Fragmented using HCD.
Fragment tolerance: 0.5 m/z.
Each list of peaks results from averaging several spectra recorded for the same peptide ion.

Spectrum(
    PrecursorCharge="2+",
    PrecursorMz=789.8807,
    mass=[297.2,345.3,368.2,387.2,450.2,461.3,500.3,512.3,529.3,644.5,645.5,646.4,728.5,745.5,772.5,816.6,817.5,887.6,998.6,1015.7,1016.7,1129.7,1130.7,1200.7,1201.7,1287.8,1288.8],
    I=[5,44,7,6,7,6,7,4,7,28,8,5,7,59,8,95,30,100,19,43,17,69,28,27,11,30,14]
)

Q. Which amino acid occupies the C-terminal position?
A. Arginine [R].

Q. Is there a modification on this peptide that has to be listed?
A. Yes. Present: oxidation on M1.

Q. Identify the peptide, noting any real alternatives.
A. M[+15.9949]GSSANQAATLADAVR
Reliability: 0.99

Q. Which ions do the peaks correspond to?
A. 887.6: y(9) | 816.6: y(8) | 1129.7: y(11) | 745.5: y(7) | 345.3: y(3) | 1015.7: y(10) | 1287.8: y(13) | 817.5: y(8) 13C | 1130.7: y(11) 13C | 644.5: y(6) | 1200.7: y(12) | 998.6: y(10)-NH3 | 1016.7: y(10) 13C | 1288.8: y(13) 13C | 1201.7: y(12) 13C | 645.5: y(6) 13C | 450.2: b(5) | 728.5: y(7)-NH3

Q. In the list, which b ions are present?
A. b5.

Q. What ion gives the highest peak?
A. That's y(9) at m/z 887.6, in other words the last 9 residues (AATLADAVR), charge 1+.

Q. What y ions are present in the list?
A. y3, y6, y7, y8, y9, y10, y11, y12 and y13.

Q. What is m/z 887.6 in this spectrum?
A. The signal at m/z 887.6 is annotated y(9): the last 9 residues (AATLADAVR), charge 1+.